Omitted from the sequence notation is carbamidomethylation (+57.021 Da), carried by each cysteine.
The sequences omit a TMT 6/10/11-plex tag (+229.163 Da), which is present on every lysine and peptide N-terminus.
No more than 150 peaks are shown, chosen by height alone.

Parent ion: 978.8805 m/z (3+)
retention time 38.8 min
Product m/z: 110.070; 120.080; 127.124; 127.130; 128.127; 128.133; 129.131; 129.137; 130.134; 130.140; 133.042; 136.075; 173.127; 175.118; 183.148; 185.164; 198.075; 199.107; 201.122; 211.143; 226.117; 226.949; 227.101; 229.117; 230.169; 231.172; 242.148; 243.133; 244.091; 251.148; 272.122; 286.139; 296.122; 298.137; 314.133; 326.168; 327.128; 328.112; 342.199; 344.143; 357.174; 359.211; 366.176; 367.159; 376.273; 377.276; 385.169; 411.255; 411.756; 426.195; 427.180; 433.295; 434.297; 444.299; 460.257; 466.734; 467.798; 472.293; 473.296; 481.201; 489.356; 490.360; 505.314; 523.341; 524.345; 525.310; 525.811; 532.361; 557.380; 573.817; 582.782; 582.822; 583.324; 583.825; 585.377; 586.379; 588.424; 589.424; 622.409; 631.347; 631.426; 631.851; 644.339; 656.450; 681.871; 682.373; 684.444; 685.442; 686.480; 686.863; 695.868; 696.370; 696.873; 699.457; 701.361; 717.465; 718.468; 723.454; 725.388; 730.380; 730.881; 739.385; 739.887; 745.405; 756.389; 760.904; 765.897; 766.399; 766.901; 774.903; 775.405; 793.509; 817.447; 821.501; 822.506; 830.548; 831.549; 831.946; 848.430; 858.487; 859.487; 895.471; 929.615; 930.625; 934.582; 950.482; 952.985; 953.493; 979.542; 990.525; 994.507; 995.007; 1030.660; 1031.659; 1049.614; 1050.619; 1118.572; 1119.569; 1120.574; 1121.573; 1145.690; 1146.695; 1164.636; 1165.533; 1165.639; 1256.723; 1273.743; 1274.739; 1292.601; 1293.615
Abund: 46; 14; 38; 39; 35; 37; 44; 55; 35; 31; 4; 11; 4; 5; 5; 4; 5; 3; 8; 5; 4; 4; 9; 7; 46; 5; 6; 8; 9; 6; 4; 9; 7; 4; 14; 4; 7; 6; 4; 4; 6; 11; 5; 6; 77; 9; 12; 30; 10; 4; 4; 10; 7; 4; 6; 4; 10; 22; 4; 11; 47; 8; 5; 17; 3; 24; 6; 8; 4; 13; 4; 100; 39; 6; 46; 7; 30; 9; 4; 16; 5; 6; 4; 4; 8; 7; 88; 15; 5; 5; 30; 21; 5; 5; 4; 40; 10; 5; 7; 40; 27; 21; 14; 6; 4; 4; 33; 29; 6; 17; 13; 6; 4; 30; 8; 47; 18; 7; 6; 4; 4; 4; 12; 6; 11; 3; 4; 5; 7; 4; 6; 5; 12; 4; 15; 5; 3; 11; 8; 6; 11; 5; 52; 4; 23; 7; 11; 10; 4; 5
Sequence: ELLVHLDDPESAIQDTVLEVLK
ID confidence: 99%
Elemental formula: C126[13C]8H222N28[15N]2O42 | Precursor error: -5.8 ppm | Share of listed intensity explained: 85% | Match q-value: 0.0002 | Order not shown by the fragments: none
Annotated peaks: 376.273 y1 +K, 489.356 y2 +L, 588.424 y3 +V, 717.465 y4 +E, 830.548 y5 +L, 929.615 y6 +V, 1030.660 y7 +T, 1145.690 y8 +D, 1273.743 y9 +Q, 359.211 b1 +E, 472.293 b2 +L, 585.377 b3 +L, 684.444 b4 +V, 821.501 b5 +H, 411.255 b5++, 934.582 b6 +L, 467.798 b6++, 1049.614 b7 +D, 525.310 b7++, 1164.636 b8 +D, 582.822 b8++, 631.347 b9++ +P, 695.868 b10++ +E, 739.385 b11++ +S, 774.903 b12++ +A, 895.471 b14++ +IQ, 952.985 b15++ +D, 699.457 y4-H2O, 1256.723 y9-NH3, 573.817 b8-H2O++, 686.863 b10-H2O++, 730.380 b11-H2O++, 765.897 b12-H2O++, 994.507 b16-H2O++, 444.299 a2, 557.380 a3, 656.450 a4, 793.509 a5, 173.127 int(TV-CO), 199.107 int(PE-CO), 201.122 int(TV), 227.101 int(PE), 229.117 int(LD), 242.148 int(IQ), 243.133 int(LE), 244.091 int(QD), 251.148 int(HL), 296.122 int(PES-H2O), 314.133 int(PES), 328.112 int(DDP), 342.199 int(VLE), 344.143 int(LDD), 357.174 int(IQD), 366.176 int(HLD), 385.169 int(PESA), 481.201 int(HLDD), 110.070 imm. H, 230.169 whole tag, 127.124 reporter, 127.130 reporter, 128.127 reporter, 128.133 reporter, 129.131 reporter, 129.137 reporter, 130.134 reporter, 130.140 reporter, 231.172 whole tag M+1, 377.276 y1 M+1, 411.756 b5++ M+1, 473.296 b2 M+1, 490.360 y2 M+1, 525.811 b7++ M+1, 583.324 b8++ M+1, 583.825 b8++ M+2, 586.379 b3 M+1, 589.424 y3 M+1, 631.851 b9++ M+1, 685.442 b4 M+1, 696.370 b10++ M+1, 696.873 b10++ M+2, 718.468 y4 M+1, 730.881 b11-H2O++ M+1, 739.887 b11++ M+1, 766.399 b12-H2O++ M+1, 766.901 b12-H2O++ M+2, 775.405 b12++ M+1, 822.506 b5 M+1, 831.549 y5 M+1, 930.625 y6 M+1, 953.493 b15++ M+1, 995.007 b16-H2O++ M+1, 1031.659 y7 M+1, 1050.619 b7 M+1, 1146.695 y8 M+1, 1165.639 b8 M+1, 1274.739 y9 M+1

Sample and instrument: The digesting enzyme was trypsin. Which fragmentation method? HCD.